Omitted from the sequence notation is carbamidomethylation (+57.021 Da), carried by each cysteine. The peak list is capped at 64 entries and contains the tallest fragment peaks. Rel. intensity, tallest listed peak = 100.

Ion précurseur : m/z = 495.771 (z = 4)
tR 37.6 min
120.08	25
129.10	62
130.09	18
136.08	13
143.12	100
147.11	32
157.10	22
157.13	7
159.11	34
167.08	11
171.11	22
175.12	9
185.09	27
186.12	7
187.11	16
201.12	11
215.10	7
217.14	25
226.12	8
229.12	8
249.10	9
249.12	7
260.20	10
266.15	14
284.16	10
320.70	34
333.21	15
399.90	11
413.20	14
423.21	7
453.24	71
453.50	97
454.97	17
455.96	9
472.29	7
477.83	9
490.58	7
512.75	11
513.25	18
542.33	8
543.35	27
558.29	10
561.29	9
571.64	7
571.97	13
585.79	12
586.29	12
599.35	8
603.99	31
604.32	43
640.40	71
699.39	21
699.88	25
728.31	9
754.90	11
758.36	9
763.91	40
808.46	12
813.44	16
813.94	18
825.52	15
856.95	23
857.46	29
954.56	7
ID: GLPSVEAEDKEGKPPISVK
Confidence: confident
Other contenders: none
Modifications: none
Chemical formula: C87H146N22O30
Calculated mass: 1979.0575 Da
Explained intensity: 65%
Organism: Homo sapiens
Precursor neutral mass: 1979.055 Da
Order taken from the database: G1-L2, E6-E8, D9-K10, G12-K13, P15-I16, S17-V18
Annotation: 147.11 [y1]; 333.21 [y3]; 543.35 [y5]; 640.40 [y6]; 320.70 [y6++]; 825.52 [y8]; 954.56 [y9]; 599.35 [y11++]; 399.90 [y11+++]; 763.91 [y14++]; 813.44 [y15++]; 856.95 [y16++]; 571.64 [y16+++]; 603.99 [y17+++]; 453.24 [y17++++]; 171.11 [b2]; 129.10 [y1-H2O]; 130.09 [y1-NH3]; 754.90 [y14-H2O++]; 143.12 [a2]; 266.15 [internal PSV-H2O]; 284.16 [internal PSV]; 413.20 [internal PSVE]; 453.50 [y17++++ 13C]; 571.97 [y16+++ 13C]; 604.32 [y17+++ 13C]; 813.94 [y15++ 13C]; 857.46 [y16++ 13C]

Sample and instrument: The sample comes from Homo sapiens. Fragmentation mode: HCD.